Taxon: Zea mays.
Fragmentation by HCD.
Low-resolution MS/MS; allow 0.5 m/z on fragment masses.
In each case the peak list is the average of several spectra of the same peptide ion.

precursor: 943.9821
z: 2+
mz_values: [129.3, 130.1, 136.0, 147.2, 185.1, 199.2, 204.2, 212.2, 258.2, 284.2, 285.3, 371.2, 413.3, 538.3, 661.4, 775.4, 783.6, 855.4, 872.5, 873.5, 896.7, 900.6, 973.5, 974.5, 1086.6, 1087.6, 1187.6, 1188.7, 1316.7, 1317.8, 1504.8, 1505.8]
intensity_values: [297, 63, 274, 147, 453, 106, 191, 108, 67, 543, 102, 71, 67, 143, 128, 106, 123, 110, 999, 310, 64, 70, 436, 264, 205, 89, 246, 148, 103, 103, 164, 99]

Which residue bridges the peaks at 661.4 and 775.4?
Spacing 114.0 -> asparagine (N), residue mass 114.0.

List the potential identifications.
{"ALVVSTETITPNYYMGK": "99%"}

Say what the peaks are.
y1-H2O+	129.3
Imm-Y	136.0
y1+	147.2
b2+	185.1
y2+	204.2
b3+	284.2
y5+	661.4
y6+	775.4
b8-H2O+	783.6
y7-NH3+	855.4
y7+	872.5
y7+ iso1	873.5
b9-H2O+	896.7
y8+	973.5
y8+ iso1	974.5
y9+	1086.6
y9+ iso1	1087.6
y10+	1187.6
y10+ iso1	1188.7
y11+	1316.7
y11+ iso1	1317.8
y13+	1504.8
y13+ iso1	1505.8

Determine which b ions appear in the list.
b2 and b3.

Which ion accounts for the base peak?
Assignment for m/z 872.5: y7+, i.e. the last 7 residues (PNYYMGK), charge 1+.

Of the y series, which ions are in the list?
y1, y2, y5, y6, y7, y8, y9, y10, y11 and y13.